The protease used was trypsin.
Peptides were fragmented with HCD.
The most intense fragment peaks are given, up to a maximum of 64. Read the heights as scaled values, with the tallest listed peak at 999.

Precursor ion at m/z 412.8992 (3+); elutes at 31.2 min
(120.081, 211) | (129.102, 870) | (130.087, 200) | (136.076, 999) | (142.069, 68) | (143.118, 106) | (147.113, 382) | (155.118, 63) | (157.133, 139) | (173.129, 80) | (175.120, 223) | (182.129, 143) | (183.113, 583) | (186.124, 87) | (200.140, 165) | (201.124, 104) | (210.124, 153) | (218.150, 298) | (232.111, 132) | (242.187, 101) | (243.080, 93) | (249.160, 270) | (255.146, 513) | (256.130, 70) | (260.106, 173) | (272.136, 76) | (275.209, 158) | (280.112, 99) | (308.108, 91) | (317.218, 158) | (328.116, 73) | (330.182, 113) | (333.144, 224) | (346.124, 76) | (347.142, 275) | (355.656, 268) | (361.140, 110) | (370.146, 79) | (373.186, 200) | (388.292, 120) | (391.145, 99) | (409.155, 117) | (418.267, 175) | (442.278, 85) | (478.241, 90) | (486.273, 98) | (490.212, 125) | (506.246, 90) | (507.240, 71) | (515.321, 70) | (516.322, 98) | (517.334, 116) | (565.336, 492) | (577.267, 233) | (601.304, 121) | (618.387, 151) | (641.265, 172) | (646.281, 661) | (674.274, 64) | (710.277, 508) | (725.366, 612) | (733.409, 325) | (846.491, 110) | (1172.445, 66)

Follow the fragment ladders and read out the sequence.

The precursor is at m/z 412.8992, its charge is 3+, and its neutral mass is 1235.676 Da.

The y series is read from the C-terminus and starts from water plus a proton (19.018):
y1 147.113: +128.095 = K
y2 275.209: +128.096 = K
y3 388.292: +113.083 = L/I
y4 517.334: +129.042 = E
y5 618.387: +101.053 = T
y6 733.409: +115.022 = D
y7 846.491: +113.082 = L/I
MH+ exceeds the last y ion by 390.19, corresponding to a gap of unknown composition

So far the sequence reads (390.19 Da)LDTELKK, with masses in place of the unread parts. Mass does not tell L from I, so L stands for either.

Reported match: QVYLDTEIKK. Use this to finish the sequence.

390.19: QVY, 390.190 by calculation
The whole peptide comes to 1235.676 Da, against 1235.676 measured.

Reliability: confident
Labelled peaks: y1 (147.11), y2 (275.21), y3 (388.29), y4 (517.33), y5 (618.39), y6 (733.41), y7 (846.49), y1-H2O (129.10), y1-NH3 (130.09), b2-H2O (210.12), b3-H2O (373.19), b4-H2O (486.27), b5-H2O (601.30), a2 (200.14), int. DTE-H2O (328.12), int. DTE (346.12), immonium Y (136.08)